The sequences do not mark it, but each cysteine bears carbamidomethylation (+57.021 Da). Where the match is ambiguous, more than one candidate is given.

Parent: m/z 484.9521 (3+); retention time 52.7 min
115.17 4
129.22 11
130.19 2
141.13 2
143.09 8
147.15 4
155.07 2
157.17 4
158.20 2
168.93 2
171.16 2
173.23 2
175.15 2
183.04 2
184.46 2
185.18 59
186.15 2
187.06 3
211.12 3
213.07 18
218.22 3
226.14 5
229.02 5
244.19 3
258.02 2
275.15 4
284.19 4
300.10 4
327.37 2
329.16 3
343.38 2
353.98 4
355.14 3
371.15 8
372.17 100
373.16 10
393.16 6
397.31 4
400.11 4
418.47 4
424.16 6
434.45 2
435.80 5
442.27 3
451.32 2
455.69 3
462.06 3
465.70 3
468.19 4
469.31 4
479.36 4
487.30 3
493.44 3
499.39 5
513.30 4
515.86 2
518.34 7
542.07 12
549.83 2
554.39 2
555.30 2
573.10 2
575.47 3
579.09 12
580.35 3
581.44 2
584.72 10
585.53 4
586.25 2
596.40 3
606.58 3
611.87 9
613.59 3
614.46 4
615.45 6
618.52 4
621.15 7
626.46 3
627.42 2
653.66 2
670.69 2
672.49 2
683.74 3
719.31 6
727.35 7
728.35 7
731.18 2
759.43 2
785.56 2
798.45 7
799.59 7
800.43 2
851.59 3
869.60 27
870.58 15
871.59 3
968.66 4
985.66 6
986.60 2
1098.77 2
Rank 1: LVAALDAALKDPGAK [confident]
Mods: none
Monoisotopic mass: 1451.8348 Da
Mass error: -0.2 ppm
Intensity explained: 42%
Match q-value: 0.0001
Peak labels: 372.17 (y4), 185.18 (a2), 213.07 (b2), 129.22 (y1-H2O), 373.16 (y4 isotope), 611.87 (y13-H2O++), 799.59 (y8), 985.66 (y10), 615.45 (y6), 147.15 (y1), 275.15 (y3), 284.19 (b3), 487.30 (y5), 218.22 (y2), 986.60 (y10 isotope), 1098.77 (y11), 800.43 (y8 isotope)

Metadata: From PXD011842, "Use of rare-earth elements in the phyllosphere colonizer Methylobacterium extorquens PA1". Biological source: Methylorubrum extorquens PA1. Sample details: strain: PA1; material: bacterial cells; setting: in planta (Arabidopsis thaliana phyllosphere). Protein cleavage by trypsin. Note that the data were acquired on Orbitrap Fusion with HCD fragmentation. Fragment masses are of low resolution, good to about 0.5 m/z.